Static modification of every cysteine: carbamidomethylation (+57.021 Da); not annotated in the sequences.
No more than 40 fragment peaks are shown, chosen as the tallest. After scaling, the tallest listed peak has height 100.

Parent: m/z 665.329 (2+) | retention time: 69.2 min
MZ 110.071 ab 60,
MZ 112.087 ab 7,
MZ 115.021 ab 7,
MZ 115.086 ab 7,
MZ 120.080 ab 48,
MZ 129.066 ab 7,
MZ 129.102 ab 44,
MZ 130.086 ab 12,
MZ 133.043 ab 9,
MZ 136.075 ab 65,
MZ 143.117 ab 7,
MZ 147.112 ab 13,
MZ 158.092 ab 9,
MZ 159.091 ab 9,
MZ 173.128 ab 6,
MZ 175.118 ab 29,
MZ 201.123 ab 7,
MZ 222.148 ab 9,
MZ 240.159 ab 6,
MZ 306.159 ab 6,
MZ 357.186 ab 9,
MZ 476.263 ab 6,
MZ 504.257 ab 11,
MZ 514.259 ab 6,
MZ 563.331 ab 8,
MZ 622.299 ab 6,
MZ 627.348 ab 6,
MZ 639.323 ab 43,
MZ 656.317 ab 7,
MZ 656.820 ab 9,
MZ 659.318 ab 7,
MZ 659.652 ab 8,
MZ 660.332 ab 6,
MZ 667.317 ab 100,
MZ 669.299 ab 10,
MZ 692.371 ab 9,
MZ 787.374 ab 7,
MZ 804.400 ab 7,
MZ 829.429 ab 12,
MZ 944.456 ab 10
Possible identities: {"SGLQDHEFQIR": "highly likely"}
Calculated mass: 1328.6473 Da; Source protein: Actin-related protein 8 (ACTR8, Q9H981); Organism: Homo sapiens; Specificity: one end was not made by the enzyme
Explained peaks: immonium H at 110.071; immonium F at 120.080; y1 at 175.118; y6 at 829.429; y7 at 944.456; y5 at 692.371; prec-NH3 2+ at 656.820; y1-NH3 at 158.092; y4 at 563.331; immonium R-NH3 at 112.087

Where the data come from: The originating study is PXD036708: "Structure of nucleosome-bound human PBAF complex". Sampled organism(s): Homo sapiens. Recorded for this sample: strain: Expi293F; material: purified recombinant PBAF complex bound to acetylated nucleosome; treatment: DSS cross-linking with ADP-BeF3. Proteolysis was carried out with trypsin. The fragmentation method was HCD, and the measurements were made on Q Exactive.